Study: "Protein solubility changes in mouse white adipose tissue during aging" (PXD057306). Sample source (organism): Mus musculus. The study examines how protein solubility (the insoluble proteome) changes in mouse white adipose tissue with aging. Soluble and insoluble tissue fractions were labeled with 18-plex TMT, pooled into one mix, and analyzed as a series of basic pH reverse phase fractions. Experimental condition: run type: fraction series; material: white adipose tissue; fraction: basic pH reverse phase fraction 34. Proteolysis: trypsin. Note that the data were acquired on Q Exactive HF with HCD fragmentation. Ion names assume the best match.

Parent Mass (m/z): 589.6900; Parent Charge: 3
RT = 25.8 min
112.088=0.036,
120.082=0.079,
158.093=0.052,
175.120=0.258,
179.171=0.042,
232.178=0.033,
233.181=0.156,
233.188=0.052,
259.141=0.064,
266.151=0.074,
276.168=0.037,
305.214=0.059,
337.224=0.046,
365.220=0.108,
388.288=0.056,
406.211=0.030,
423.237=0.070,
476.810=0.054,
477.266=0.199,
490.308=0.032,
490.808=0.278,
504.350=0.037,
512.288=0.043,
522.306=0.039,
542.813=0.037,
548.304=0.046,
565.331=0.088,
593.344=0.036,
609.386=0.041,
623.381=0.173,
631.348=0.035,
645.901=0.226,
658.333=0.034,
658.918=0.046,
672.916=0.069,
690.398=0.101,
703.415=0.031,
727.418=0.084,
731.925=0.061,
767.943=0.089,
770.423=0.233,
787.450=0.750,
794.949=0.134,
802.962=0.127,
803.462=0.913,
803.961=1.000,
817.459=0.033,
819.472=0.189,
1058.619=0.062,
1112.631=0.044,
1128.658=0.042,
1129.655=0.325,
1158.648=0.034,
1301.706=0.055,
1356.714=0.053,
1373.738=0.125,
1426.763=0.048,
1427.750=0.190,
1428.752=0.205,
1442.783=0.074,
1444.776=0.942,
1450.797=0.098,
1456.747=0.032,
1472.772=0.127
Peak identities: y(1) 175.120; y(2) 276.168; y(3) 423.237; y(4) 522.306; y(5) 593.344; y(6) 690.398; y(7) 787.450; y(9)++ 645.901; y(10)++ 703.415; b(2) 477.266; b(3) 548.304; b(4)++ 490.808; b(7)++ 623.381; b(8)++ 672.916; y(1)-NH3 158.093; y(2)-NH3 259.141; y(3)-NH3 406.211; y(7)-NH3 770.423; internal PPA 266.151; internal PPAV 365.220; internal PPAVF 512.288; imm(R-NH3) 112.088; imm(F) 120.082; whole tag 305.214
Shortlist:
- [+304.2071]-GDAK[+304.2071]PPAVFTR (0.99)
PTMs: a TMTpro tag on the N-terminus and a TMTpro tag on K4
Chemical formula: C68[13C]14H133N17[15N]4O21
Monoisotopic mass: 1766.0336 Da
Error: +8.2 ppm
Bonds covered: 10 of 10
Protein: Mast cell protease 4 (Mcpt4, P21812)
Position in protein: 221-231
Order not shown by the fragments: none